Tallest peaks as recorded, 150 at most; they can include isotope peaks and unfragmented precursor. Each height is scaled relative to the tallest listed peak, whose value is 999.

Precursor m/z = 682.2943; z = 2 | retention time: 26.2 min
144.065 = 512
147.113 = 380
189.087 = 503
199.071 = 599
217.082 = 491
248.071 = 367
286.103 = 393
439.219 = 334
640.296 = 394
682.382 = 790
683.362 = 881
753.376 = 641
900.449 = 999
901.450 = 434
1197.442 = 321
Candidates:
1) DTSC[Carbamidomethyl]FINSYEK, high, 99%
Modifications: carbamidomethylation on C4; Molecular formula: C58H86N14O22S; Mass error: -1.6 ppm; Share of listed intensity explained: 69%; Cleavages seen: 6 of 10; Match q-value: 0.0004
Assignments:
147.113: y1
189.087: a2
199.071: b2-H2O
217.082: b2
248.071: internal SC[Carbamidomethyl]
286.103: b3-H2O
439.219: y3
640.296: y5
753.376: y6
900.449: y7
901.450: y7 M+1

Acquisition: Conditions of this sample: organism: Plasmodium falciparum. Protease: trypsin. Fragment ions were generated by HCD.